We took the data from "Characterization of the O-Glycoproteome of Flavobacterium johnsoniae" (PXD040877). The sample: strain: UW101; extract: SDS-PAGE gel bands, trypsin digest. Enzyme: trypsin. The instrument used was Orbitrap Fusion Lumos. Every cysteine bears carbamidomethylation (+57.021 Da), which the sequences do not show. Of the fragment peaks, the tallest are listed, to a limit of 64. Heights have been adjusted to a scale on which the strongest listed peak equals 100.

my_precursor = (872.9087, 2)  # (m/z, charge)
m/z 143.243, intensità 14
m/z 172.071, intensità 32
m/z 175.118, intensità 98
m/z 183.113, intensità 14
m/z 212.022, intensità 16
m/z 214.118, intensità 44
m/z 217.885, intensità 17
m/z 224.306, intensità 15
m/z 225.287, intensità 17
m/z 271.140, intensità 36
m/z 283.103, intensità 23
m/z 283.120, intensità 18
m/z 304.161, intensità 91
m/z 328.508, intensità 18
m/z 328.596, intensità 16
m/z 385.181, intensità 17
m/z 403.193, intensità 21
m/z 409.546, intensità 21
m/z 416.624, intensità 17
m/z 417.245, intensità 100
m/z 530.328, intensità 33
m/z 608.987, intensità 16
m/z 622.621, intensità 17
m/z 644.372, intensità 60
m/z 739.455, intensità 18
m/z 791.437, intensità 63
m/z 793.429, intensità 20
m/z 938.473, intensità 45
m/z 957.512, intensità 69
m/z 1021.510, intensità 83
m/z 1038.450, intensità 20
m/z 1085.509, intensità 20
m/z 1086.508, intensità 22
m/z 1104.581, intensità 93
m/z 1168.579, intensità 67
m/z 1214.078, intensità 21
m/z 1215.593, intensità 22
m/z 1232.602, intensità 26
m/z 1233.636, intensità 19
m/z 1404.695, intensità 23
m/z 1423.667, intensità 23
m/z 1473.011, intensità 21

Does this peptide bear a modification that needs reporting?
Yes; oxidation on M7 and oxidation on M8.

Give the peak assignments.
y1 +R 175.118; y2 +E 304.161; y3 +I 417.245; y4 +I 530.328; y5 +N 644.372; y6 +F 791.437; y7 +M[Oxidation] 938.473; y8 +M[Oxidation] 1085.509; b2 +VN 214.118; b3 +G 271.140; b4 +N 385.181; y8-64 1021.510; y9-64 1168.579; NG internal 172.071; y8+i 1086.508

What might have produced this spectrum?
VNGNQFM[Oxidation]M[Oxidation]FNIIER
Confidence: 0.99